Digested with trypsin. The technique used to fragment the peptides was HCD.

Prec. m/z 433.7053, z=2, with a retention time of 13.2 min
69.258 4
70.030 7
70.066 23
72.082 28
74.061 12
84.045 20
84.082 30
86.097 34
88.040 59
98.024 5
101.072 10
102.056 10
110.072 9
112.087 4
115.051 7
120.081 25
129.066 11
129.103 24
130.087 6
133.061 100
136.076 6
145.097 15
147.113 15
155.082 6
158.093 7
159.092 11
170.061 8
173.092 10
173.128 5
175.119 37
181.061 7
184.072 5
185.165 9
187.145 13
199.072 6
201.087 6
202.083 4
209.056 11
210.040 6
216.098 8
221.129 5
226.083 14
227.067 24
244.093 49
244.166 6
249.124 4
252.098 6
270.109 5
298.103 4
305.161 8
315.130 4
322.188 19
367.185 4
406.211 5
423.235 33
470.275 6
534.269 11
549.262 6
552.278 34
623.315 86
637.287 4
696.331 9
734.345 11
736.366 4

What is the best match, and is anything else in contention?
DQAETFR
Probability correct: 0.99

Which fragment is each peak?
- T immonium, 74.061
- E-H2O immonium, 84.045
- a1, 88.040
- Q immonium, 101.072
- E immonium, 102.056
- R-NH3 immonium, 112.087
- F immonium, 120.081
- y1-NH3, 158.093
- internal AE-CO, 173.092
- y1, 175.119
- internal AE, 201.087
- a2, 216.098
- internal TF-CO, 221.129
- b2-H2O, 226.083
- b2-NH3, 227.067
- b2, 244.093
- internal TF, 249.124
- b3-NH3, 298.103
- y2-NH3, 305.161
- b3, 315.130
- y2, 322.188
- y6-H2O++, 367.185
- y3-NH3, 406.211
- y3, 423.235
- y4-H2O, 534.269
- y4, 552.278
- y5, 623.315
- y6-NH3, 734.345

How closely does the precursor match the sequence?
The deviation from the calculated m/z of 433.7038 is +3.5 ppm.

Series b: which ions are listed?
b2 and b3.

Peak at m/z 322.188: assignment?
m/z 322.188: y2, the last 2 residues (FR), charge 1+.

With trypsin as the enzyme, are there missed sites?
Missed cleavages: none.